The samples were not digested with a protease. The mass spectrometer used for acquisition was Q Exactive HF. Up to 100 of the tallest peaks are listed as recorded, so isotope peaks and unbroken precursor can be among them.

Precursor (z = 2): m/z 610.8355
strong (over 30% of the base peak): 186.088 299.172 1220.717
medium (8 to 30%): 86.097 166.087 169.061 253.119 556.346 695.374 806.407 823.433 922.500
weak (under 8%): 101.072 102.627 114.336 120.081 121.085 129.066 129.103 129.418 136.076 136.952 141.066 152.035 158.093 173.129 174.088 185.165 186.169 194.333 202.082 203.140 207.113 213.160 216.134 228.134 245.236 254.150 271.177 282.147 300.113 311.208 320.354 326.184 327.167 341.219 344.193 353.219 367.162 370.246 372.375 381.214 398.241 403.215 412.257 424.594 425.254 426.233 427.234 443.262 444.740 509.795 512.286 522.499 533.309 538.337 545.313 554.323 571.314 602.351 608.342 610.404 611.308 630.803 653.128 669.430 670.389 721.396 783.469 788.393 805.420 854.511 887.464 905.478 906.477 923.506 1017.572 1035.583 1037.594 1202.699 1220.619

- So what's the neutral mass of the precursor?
  Applying (m/z − 1.00728) × 2 yields 1219.656 Da.

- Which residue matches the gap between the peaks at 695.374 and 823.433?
  The two peaks differ by 128.059; this matches glutamine (Q), residue mass 128.059.

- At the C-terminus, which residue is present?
  Phenylalanine, F.

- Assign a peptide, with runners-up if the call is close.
  GQIVQSKINSF
Estimated confidence: high

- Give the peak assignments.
  86.097 imm(L/I), 101.072 imm(Q), 120.081 imm(F), 121.085 imm(F) iso1, 158.093 a2, 166.087 y1, 169.061 b2-NH3, 174.088 int(NS-CO), 185.165 int(IV-CO), 186.088 b2, 186.169 int(IV-CO) iso1, 202.082 int(NS), 213.160 int(IV), 216.134 int(SK), 228.134 int(VQ), 253.119 y2, 271.177 a3, 282.147 b3-NH3, 299.172 b3, 326.184 int(QSK-H2O), 341.219 int(QIV), 344.193 int(QSK), 367.162 y3, 370.246 a4, 381.214 b4-NH3, 398.241 b4, 403.215 y7-H2O++, 443.262 int(VQSK), 608.342 y5, 695.374 y6, 805.420 y7-H2O, 806.407 y7-NH3, 823.433 y7, 854.511 b8, 905.478 y8-NH3, 906.477 y8-NH3 iso1, 922.500 y8, 923.506 y8 iso1, 1017.572 y9-H2O, 1035.583 y9

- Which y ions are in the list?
  y1, y2, y3, y5, y6, y7, y8 and y9.

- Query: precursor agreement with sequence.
  The expected m/z is 610.8353, making the error +0.3 ppm.

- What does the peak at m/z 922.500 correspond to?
  The m/z 922.500 peak is y8, meaning the last 8 residues (VQSKINSF), charge 1+.

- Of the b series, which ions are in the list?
  b2, b3, b4 and b8.